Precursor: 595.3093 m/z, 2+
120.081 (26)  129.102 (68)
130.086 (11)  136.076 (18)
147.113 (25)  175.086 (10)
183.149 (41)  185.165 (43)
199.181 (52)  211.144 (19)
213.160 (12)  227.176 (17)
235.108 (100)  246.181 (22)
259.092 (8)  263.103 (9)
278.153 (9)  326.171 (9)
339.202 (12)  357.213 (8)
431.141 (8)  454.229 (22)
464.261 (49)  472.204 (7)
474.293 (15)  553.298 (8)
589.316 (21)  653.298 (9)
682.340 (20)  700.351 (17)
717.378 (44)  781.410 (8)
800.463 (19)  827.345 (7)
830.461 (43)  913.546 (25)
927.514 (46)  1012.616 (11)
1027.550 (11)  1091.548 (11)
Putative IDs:
- DFPLQDVEVK | very high, 99%
Molecular formula: C54H84N12O18 | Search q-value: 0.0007 | Order taken from the database: D1-F2, V7-E8
Peaks accounted for: Imm-F 120.081; y1-H2O 129.102; y1-NH3 130.086; y1 147.113; internal PL-CO 183.149; internal PL 211.144; a2 235.108; y2 246.181; b2 263.103; internal PLQ 339.202; y3-H2O 357.213; internal PLQD 454.229; y8 2+ 464.261; internal QDVE 472.204; y4 474.293; internal PLQDV 553.298; y5 589.316; internal PLQDVE 682.340; y6-NH3 700.351; y6 717.378; y7 830.461; y8 927.514

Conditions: Protein cleavage by trypsin. Instrument used: Orbitrap Exploris 480. Fragmentation used: HCD.